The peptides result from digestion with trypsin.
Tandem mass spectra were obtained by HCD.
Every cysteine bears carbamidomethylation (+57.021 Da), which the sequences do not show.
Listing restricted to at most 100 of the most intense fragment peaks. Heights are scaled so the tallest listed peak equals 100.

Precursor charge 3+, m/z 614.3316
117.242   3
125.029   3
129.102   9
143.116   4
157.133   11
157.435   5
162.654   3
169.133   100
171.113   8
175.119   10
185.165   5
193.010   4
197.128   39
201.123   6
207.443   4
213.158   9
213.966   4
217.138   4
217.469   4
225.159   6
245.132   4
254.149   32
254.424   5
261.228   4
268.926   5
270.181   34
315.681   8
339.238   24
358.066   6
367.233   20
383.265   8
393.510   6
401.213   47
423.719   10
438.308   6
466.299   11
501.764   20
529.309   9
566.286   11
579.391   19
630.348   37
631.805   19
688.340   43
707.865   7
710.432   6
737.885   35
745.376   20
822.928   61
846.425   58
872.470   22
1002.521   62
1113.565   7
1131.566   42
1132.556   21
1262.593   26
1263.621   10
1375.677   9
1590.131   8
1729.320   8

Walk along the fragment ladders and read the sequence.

Precursor m/z = 614.3316, charge = 3+, neutral mass = 1839.973 Da.

y ladder, starting at 19.018 for water plus a proton, read from the C-terminus:
y1 175.119: +156.101 = R
y3 401.213: +226.094 = a gap that could be E + P
y4 529.309: +128.096 = K
y5 630.348: +101.039 = T
y6 745.376: +115.028 = D
y7 846.425: +101.049 = T
y ion 1002.521: +156.096 = a gap that could be R, or G + V
y ion 1131.566: +129.045 = E
y ion 1262.593: +131.027 = M
y ion 1375.677: +113.084 = L/I
Difference between MH+ and the last y ion: 465.30 = an unassigned stretch

b series (read from the N-terminus; start 1.007, a proton):
b2 197.128: +196.121 = a gap that could be P + V
b3 254.149: +57.021 = G
b4 367.233: +113.084 = L/I
b5 466.299: +99.066 = V
b6 579.391: +113.092 = L/I
b7 710.432: +131.041 = M

What the steps support is [gap 196.121]GLVLME[gap 156.096]TDTK[gap 226.094]R; they leave the rest open. L stands for leucine or isoleucine, which have the same mass.

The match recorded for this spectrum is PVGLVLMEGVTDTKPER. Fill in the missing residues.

Gap 196.121 -> PV (196.121)
Gap 156.096 -> GV (156.090)
Gap 226.094 -> PE (226.095)
The peptide's calculated mass is 1839.976 Da.

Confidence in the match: 0.99
Matched peaks:
ion	m/z
internal GL-CO	143.12
a2	169.13
internal GL	171.11
y1	175.12
internal LV-CO	185.17
b2	197.13
internal VT	201.12
internal LV	213.16
internal LM-CO	217.14
internal LM	245.13
b3	254.15
internal VGL	270.18
y5++	315.68
a4	339.24
b4	367.23
internal GLVL	383.27
y3	401.21
y7++	423.72
a5	438.31
b5	466.30
y9++	501.76
y4	529.31
y10++	566.29
b6	579.39
y5	630.35
y11++	631.81
y12++	688.34
b7	710.43
y13++	737.89
y6	745.38
y15++	822.93
y7	846.43
y16++	872.47
y9	1002.52
y10-H2O	1113.57
y10	1131.57
y11	1262.59
y12	1375.68